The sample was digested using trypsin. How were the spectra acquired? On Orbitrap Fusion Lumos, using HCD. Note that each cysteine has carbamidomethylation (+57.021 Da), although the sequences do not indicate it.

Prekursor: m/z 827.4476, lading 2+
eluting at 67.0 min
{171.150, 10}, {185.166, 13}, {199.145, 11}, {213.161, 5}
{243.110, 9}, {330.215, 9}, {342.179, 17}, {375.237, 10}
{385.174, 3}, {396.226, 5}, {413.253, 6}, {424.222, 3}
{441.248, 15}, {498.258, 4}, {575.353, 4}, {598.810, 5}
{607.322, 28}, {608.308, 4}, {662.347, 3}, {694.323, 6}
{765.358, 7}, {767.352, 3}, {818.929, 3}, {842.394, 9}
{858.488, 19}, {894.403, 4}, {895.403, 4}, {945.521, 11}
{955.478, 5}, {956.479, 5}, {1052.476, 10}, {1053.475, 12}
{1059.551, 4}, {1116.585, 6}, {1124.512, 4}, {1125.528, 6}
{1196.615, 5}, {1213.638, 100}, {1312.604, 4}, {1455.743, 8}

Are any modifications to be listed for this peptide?
Modifications to report: none.

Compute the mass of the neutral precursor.
Using (m/z − 1.00728) × 2, the mass is 1652.881 Da.

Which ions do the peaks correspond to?
171.150 a2+ | 199.145 b2+ | 243.110 internal GGQ | 342.179 internal VGGQ | 375.237 y3+ | 413.253 a5+ | 424.222 b5-NH3+ | 441.248 b5+ | 575.353 y5+ | 598.810 y11-NH3++ | 607.322 y11++ | 662.347 y12-H2O++ | 818.929 p-NH3++ | 858.488 y7+ | 945.521 y8+ | 1116.585 y10+ | 1196.615 y11-NH3+ | 1213.638 y11+ | 1455.743 y14+

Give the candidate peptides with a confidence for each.
VVGGQPGNSPWTVSLR, 0.90
Apparently also in the isolation window: VIPATDLSEQISTAGTEASGTGNMK [z=3] - 213.161 b2+ | 694.323 y7+ | 765.358 y8+ | 894.403 y9+ | 1052.476 y11+